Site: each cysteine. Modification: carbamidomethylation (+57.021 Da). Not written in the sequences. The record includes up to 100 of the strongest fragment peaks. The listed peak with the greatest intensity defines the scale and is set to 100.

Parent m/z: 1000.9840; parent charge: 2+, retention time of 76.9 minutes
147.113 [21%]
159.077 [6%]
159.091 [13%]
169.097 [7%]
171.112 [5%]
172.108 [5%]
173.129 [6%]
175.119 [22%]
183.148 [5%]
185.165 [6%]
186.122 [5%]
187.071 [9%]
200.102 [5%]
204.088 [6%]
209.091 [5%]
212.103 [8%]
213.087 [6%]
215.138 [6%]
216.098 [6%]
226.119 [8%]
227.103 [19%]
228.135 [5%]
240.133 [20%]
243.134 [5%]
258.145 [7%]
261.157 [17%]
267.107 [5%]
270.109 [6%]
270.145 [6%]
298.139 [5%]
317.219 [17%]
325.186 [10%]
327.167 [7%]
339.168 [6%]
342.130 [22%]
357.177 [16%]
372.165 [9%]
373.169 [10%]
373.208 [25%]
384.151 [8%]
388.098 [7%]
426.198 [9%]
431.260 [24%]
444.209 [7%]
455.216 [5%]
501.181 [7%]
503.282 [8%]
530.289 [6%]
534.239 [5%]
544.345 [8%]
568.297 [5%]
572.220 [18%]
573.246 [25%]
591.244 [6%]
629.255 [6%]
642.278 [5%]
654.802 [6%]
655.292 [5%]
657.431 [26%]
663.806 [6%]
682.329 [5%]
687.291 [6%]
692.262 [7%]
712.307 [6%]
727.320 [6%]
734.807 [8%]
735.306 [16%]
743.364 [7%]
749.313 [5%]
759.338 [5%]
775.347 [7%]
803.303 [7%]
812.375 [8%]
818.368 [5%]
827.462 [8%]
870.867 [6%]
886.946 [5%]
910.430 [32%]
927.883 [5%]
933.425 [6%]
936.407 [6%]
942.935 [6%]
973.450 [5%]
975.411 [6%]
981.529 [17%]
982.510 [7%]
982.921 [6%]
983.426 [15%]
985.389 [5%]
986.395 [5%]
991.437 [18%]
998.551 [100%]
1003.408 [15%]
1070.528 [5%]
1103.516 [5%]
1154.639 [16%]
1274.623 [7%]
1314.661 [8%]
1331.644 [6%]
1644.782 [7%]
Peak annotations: y1 +K (147.113), y3 +GL (317.219), y4 +N (431.260), y5 +L (544.345), y6 +L (657.431), y9 +PED (998.551), y11 +GV (1154.639), y12 +C (1314.661), y15 +SEN (1644.782), y16 2+ +K (886.946), b3 +(ac)-GEK (357.177), b4 +S (444.209), b5 +E (573.246), b6 +N (687.291), b9 +CGV (1003.408), y9-NH3 (981.529), b3-H2O (339.168), b4-H2O (426.198), b9-NH3 (986.395), int PED (342.130), int PEDL (455.216), int PEDLL (568.297)
Hits:
1. (ac)-GEKSENCGVPEDLLNGLK: 99%
Monoisotopic mass: 1999.9521 Da
Explained intensity: 37%
Observed mass: 1999.953 Da
Residues whose order the peaks leave open: G1-E2, G8-V9, P10-D12, G16-L17

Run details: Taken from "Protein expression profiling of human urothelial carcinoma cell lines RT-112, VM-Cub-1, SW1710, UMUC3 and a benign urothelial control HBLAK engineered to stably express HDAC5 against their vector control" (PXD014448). Sample species: Homo sapiens. Experimental condition: strain: UM-UC-3; material: cultured cells; genotype: empty vector control; health: urothelial carcinoma; medium: DMEM GlutaMAX with 10% fetal calf serum. Proteins were subjected to digestion with trypsin. Note that the data were acquired on Q Exactive with HCD fragmentation.